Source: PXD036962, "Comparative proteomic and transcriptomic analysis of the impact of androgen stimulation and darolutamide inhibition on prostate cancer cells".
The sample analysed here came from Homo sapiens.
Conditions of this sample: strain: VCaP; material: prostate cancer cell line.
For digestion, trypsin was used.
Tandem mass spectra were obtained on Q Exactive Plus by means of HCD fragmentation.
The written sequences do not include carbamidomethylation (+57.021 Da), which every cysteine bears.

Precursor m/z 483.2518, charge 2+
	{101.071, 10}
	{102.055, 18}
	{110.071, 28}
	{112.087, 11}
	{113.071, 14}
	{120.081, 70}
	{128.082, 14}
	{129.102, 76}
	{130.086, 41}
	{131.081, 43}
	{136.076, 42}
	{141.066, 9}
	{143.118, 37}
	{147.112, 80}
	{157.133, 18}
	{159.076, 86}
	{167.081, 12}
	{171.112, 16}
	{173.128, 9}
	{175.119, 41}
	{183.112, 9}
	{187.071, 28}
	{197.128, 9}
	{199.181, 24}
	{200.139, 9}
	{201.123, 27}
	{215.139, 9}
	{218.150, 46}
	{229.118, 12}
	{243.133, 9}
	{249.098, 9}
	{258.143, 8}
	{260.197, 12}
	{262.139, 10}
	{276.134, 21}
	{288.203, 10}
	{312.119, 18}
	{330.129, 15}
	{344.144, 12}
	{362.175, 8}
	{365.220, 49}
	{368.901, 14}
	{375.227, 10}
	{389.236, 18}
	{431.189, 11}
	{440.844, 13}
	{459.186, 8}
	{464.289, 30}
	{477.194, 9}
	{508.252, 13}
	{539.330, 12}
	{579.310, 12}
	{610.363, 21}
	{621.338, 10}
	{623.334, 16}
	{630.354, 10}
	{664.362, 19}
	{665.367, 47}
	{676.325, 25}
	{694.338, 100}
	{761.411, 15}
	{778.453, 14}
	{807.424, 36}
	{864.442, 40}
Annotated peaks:
ion	m/z
y1	147.112
y2	218.150
y3	365.220
y4	464.289
y5	579.310
y6	694.338
y7	807.424
y8	864.442
b2	159.076
y1-H2O	129.102
y1-NH3	130.086
y2-H2O	200.139
y2-NH3	201.123
y6-H2O	676.325
b2-H2O	141.066
a2	131.081
int(GI-CO)	143.118
int(GI)	171.112
int(IS(+27.99))	229.118
int(S(+27.99)DV-H2O)	312.119
int(S(+27.99)DV)	330.129
int(IS(+27.99)D)	344.144
int(S(+27.99)DVF)	477.194
Imm-F	120.081
First choice: TGIS(+27.99)DVFAK
Posterior probability: 0.90
Modifications: formylation on S4
Molecular formula: C43H68N10O15
Calculated monoisotopic mass: 964.4866 Da
Explained intensity: 59%
Backbone bonds with an ion: 8 of 8
Organism: Homo sapiens
Neutral mass: 964.489 Da